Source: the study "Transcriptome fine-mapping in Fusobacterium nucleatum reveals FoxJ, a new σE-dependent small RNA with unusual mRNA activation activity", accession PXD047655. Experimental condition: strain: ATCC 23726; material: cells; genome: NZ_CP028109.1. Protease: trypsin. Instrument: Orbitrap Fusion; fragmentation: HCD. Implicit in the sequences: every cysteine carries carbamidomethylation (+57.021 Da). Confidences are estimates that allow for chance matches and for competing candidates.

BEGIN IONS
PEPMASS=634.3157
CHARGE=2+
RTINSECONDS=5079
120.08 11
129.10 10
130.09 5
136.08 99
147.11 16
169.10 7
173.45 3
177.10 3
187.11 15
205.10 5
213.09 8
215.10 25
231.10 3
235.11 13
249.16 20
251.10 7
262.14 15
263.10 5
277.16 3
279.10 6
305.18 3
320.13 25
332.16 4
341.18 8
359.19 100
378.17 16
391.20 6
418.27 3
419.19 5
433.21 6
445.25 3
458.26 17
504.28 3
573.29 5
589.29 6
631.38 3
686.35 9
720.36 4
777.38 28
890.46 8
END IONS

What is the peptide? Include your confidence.
VDYIGFDVPDK (near certain)

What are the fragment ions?
F immonium at 120.08; y1-H2O+ at 129.10; y1-NH3+ at 130.09; Y immonium at 136.08; y1+ at 147.11; int. GF-CO at 177.10; a2+ at 187.11; int. GF at 205.10; int. PD at 213.09; b2+ at 215.10; int. FD-CO at 235.11; int. YI-CO at 249.16; int. DY-CO at 251.10; y2+ at 262.14; int. FD at 263.10; int. YI at 277.16; int. DY at 279.10; int. GFD at 320.13; y3-H2O+ at 341.18; y3+ at 359.19; b3+ at 378.17; int. GFDV at 419.19; int. IGFD at 433.21; y4+ at 458.26; y5+ at 573.29; y6+ at 720.36; y7+ at 777.38; y8+ at 890.46